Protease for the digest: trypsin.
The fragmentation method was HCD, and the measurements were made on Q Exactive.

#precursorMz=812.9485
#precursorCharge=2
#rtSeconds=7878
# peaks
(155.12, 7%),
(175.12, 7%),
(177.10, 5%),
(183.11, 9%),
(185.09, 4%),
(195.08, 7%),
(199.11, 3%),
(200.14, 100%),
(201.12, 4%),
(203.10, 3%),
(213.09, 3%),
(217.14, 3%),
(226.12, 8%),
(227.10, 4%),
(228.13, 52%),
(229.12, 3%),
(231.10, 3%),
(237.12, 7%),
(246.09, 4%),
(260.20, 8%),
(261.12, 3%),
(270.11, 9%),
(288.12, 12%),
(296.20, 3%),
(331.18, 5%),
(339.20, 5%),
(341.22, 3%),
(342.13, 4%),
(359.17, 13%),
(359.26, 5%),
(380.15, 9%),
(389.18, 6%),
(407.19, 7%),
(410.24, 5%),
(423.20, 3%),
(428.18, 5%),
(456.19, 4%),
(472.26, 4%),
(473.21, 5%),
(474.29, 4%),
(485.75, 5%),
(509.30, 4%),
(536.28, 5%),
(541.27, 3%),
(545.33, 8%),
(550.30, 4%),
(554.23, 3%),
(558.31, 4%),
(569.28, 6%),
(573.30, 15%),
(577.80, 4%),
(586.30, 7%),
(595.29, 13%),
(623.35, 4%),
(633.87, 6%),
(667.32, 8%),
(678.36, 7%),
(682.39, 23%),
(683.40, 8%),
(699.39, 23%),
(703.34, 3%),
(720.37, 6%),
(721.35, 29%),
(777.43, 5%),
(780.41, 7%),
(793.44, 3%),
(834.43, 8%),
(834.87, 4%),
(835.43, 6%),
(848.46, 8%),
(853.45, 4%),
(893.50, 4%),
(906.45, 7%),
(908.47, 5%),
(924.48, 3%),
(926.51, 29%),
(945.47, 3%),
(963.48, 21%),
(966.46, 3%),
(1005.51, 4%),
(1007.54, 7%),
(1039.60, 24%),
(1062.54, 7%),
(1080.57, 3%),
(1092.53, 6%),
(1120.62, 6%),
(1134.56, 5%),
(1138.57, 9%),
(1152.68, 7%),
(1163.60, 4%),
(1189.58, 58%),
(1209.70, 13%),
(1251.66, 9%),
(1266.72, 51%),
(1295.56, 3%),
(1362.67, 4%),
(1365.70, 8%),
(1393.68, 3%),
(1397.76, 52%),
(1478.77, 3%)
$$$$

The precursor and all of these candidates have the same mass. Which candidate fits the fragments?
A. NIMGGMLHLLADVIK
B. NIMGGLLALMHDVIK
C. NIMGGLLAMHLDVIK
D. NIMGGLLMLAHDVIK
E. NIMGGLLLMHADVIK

Which one? E, NIMGGLLLMHADVIK. The number of matched b and y ions is 16 for A, 17 for B, 17 for C, 18 for D and 20 for E.

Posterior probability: 99%
Fragment assignments:
* 200.14 = a_2
* 228.13 = b_2
* 246.09 = MGG internal
* 260.20 = y_2
* 331.18 = a_3
* 341.22 = GGLL internal
* 359.17 = b_3
* 359.26 = y_3
* 423.20 = HADV internal
* 456.19 = b_5-NH3
* 473.21 = b_5
* 474.29 = y_4
* 545.33 = y_5
* 558.31 = a_6
* 569.28 = b_6-NH3
* 586.30 = b_6
* 633.87 = y_12^2
* 682.39 = y_6
* 699.39 = b_7
* 926.51 = y_8
* 1039.60 = y_9
* 1080.57 = b_10
* 1152.68 = y_10
* 1209.70 = y_11
* 1266.72 = y_12
* 1365.70 = b_13
* 1397.76 = y_13
* 1478.77 = b_14
Probable second peptide in the scan: ETGFPEDAVQFIDR (2+), giving y_1 175.12, b_2 231.10, b_3 288.12, y_5 678.36, y_6 777.43, y_7 848.46, y_9 1092.53, y_10 1189.58